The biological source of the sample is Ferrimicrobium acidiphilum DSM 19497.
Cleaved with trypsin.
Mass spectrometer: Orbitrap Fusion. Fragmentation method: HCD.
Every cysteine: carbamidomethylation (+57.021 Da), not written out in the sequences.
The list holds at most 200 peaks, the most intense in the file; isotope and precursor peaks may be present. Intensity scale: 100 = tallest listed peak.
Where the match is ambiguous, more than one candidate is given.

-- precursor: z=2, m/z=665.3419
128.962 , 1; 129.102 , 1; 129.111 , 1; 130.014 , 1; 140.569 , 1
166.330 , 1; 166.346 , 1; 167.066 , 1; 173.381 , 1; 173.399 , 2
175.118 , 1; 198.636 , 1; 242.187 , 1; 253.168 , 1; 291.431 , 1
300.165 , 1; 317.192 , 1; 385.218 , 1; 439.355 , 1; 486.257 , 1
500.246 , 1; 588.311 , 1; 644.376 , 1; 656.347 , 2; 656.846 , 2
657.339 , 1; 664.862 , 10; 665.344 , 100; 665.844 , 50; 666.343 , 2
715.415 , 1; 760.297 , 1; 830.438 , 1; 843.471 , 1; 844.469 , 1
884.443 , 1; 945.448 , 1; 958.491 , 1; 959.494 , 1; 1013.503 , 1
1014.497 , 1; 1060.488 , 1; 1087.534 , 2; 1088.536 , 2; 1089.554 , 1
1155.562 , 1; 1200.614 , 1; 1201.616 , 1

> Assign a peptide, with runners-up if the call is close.
IRDDLEAAEAAR
Confidence: 0.99

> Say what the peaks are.
175.118 is y1, 317.192 is y3, 588.311 is y6, 830.438 is y8, 1060.488 is y10, 385.218 is b3, 500.246 is b4, 884.443 is b8, 1155.562 is b11, 300.165 is y3-17, 253.168 is b2-17, 665.344 is parent^2, 665.844 is parent^2 isotope, 666.343 is parent^2 2nd isotope
Likely interfering peptide: KIEDQAVQLER, 2+, precursor 664.86. Ions: 242.187 is b2, 486.257 is b4, 843.471 is y7, 958.491 is y8, 1087.534 is y9, 1200.614 is y10